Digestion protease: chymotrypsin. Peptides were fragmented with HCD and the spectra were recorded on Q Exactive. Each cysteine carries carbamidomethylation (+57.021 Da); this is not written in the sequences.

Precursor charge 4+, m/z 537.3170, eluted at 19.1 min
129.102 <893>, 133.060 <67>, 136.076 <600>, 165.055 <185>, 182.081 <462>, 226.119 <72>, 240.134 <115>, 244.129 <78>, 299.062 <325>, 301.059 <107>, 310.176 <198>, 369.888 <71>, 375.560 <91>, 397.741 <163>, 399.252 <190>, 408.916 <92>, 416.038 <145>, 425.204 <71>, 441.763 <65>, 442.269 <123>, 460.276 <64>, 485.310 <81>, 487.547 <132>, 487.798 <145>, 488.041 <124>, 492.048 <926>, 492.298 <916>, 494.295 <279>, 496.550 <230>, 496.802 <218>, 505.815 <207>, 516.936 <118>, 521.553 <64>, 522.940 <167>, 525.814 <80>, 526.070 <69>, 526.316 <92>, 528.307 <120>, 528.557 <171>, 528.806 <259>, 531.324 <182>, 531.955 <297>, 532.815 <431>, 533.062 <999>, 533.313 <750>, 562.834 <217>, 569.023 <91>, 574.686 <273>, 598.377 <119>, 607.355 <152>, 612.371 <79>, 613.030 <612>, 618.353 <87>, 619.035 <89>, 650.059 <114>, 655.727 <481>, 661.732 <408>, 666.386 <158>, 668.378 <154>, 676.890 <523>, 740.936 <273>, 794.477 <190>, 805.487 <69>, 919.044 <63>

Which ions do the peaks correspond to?
182.08: y1 +Y
310.18: y2 +K
425.20: y3 +D
666.39: y5 +KI
794.48: y6 +K
397.74: y6^2
441.76: b7^2
505.82: b8^2 +K
562.83: b9^2 +N
375.56: b9^3
612.37: b10^2 +V
676.89: b11^2 +E
740.94: b12^2 +K
494.30: b12^3
574.69: b14^3 +KI
919.04: b15^2 +D
613.03: b15^3
655.73: b16^3 +K
496.80: b8-H2O^2
668.38: b11-NH3^2
532.82: prec-H2O^4
533.06: prec-NH3^4
244.13: int. DK
485.31: int. VEKK
136.08: Y immonium
533.31: prec-NH3^4+i

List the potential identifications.
1) RLRKQAEKNVEKKIDKY [confident]

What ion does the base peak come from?
The ion at m/z 533.062 is prec-NH3^4, corresponding to the whole peptide after loss of ammonia.

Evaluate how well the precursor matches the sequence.
The deviation from the calculated m/z of 537.3168 is +0.3 ppm.

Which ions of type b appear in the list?
b7, b8, b9, b10, b11, b12, b14, b15 and b16.